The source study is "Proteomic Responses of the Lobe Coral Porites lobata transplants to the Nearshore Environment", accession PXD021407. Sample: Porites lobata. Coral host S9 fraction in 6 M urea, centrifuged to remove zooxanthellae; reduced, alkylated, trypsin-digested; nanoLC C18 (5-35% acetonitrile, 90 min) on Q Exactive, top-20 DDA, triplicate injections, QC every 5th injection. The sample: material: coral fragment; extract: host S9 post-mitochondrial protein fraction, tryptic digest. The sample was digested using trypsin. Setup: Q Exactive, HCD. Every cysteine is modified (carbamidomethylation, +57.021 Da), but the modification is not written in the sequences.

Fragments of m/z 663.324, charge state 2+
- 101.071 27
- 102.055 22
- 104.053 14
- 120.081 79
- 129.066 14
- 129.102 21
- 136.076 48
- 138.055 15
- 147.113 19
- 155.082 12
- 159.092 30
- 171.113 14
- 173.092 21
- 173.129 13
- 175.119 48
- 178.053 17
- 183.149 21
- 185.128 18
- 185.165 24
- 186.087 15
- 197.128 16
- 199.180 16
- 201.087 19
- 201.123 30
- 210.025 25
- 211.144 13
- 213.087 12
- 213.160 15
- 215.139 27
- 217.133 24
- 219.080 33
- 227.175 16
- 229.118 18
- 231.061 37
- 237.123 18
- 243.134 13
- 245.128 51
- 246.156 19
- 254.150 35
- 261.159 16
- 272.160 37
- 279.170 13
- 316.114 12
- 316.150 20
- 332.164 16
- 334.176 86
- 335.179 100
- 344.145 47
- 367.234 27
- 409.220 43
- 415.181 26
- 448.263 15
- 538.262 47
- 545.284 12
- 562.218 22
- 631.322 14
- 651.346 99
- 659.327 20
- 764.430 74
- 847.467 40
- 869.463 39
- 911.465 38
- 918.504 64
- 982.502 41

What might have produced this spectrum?
DDIAM[+15.9949]ILEYAR (99%)

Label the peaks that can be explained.
immonium E (102.055), immonium M (104.053), immonium Y (136.076), y1 (175.119), b2 (231.061), y2 (246.156), a3 (316.150), int IAM[+15.9949] (332.164), b3 (344.145), y3 (409.220), b4 (415.181), y4 (538.262), b5 (562.218), precursor-64^2 (631.322), y5 (651.346), y6 (764.430), y7-64 (847.467), y7 (911.465), y8-64 (918.504), y8 (982.502)

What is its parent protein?
Beta-hexosaminidase (PLOB_00038396, A0ABN8PAA2), residues 264 to 274 (other genes whose proteins hold it: 1).

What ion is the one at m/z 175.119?
The ion observed at m/z 175.119 is y1. It represents the last residue (R), charge 1+.